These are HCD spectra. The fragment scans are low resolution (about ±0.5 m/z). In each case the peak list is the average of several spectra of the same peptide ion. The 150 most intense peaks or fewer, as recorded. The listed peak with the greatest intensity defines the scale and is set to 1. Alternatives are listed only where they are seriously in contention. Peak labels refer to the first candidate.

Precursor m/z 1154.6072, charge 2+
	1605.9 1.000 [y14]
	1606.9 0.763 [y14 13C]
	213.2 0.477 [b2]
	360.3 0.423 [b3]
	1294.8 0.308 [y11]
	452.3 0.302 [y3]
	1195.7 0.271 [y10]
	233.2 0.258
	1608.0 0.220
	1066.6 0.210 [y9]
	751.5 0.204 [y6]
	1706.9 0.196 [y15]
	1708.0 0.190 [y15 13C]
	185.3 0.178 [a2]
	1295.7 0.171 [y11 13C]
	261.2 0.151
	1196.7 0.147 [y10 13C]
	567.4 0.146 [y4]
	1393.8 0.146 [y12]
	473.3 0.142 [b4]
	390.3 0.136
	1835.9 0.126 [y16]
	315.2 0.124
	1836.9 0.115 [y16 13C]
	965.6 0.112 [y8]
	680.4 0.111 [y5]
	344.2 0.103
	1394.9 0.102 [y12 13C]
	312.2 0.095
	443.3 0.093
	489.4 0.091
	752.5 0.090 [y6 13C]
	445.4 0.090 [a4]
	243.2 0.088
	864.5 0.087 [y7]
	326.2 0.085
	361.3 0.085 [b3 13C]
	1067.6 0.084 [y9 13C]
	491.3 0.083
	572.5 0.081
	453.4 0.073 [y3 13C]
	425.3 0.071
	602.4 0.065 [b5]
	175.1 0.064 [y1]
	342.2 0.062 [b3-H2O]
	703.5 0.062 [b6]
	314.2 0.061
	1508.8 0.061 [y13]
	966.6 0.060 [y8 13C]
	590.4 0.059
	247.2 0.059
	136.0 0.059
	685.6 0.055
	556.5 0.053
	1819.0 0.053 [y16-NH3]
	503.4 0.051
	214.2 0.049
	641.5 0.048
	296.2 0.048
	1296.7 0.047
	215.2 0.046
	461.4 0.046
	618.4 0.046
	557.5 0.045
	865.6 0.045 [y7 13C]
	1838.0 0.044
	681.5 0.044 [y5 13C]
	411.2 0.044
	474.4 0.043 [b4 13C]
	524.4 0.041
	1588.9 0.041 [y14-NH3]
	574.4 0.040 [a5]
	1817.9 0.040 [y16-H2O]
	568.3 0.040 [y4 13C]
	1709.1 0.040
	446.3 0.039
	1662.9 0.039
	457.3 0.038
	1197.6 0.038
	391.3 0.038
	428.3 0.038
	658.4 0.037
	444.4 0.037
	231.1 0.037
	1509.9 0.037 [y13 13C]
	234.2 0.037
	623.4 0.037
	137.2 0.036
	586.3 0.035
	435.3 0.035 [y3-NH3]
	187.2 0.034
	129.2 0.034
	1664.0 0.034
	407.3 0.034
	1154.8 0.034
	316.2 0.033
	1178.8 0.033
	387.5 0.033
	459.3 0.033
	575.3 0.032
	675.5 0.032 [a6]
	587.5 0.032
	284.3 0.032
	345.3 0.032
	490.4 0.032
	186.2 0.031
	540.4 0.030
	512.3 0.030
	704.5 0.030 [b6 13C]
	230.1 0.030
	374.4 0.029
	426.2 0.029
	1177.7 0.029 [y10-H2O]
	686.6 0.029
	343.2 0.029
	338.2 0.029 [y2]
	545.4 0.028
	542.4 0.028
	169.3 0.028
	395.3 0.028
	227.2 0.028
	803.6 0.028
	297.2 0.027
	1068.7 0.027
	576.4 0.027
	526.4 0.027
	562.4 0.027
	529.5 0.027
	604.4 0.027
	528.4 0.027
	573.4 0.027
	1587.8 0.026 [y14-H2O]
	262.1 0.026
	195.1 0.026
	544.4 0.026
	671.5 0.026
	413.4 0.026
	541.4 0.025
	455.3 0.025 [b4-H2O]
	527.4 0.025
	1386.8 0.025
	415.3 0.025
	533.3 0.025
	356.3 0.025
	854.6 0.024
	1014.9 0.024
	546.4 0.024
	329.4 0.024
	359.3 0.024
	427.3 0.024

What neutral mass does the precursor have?
It is 2307.200 Da, since (m/z − 1.00728) × 2 gives that value.

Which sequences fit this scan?
LVFIETPDVVETTLALDNYR
How sure: 99%
Not ruled out: nothing close

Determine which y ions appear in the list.
y1, y2, y3, y4, y5, y6, y7, y8, y9, y10, y11, y12, y13, y14, y15 and y16.

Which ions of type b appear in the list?
b2, b3, b4, b5 and b6.